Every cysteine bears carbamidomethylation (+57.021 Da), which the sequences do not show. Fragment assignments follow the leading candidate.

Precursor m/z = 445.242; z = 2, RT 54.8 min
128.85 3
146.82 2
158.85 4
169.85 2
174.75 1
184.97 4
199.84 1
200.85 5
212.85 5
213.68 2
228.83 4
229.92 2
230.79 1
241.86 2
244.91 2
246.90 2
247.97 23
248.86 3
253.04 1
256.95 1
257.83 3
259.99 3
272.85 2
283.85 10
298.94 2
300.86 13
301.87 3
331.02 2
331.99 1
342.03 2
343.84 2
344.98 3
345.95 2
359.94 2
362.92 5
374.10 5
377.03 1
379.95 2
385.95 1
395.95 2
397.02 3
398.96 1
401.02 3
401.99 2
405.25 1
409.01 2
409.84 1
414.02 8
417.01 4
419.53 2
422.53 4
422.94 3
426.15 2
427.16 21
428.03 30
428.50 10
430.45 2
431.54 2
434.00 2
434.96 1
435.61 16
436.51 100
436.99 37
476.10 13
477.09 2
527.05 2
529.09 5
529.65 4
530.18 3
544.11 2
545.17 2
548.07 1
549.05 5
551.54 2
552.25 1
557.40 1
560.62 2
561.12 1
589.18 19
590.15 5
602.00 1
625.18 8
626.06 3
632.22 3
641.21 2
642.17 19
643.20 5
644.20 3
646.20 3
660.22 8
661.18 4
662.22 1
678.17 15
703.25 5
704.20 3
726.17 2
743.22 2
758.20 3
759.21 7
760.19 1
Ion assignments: 247.97 (y2) | 283.85 (b2-NH3) | 300.86 (b2) | 344.98 (y3-H2O) | 397.02 (b3-NH3) | 414.02 (b3) | 436.51 (parent-H2O 2+) | 436.99 (parent-NH3 2+) | 476.10 (y4) | 477.09 (y4 isotope) | 589.18 (y5) | 590.15 (y5 isotope) | 625.18 (b5-NH3) | 626.06 (b5-NH3 isotope) | 642.17 (b5) | 643.20 (b5 isotope) | 703.25 (y6) | 704.20 (y6 isotope)
Peptide: WNILDTK (confidence 99%)
Molecular formula: C41H64N10O12
Measured neutral mass: 888.469 Da

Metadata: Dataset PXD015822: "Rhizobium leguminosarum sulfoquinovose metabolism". Derived from Rhizobium cf. leguminosarum. Recorded for this sample: material: whole cell lysate; treatment: sulfoquinovose. Protein digestion was performed with trypsin. Spectra were recorded on LTQ Orbitrap Elite using CID fragmentation. Fragments were measured at unit resolution, so match them within 0.5 m/z.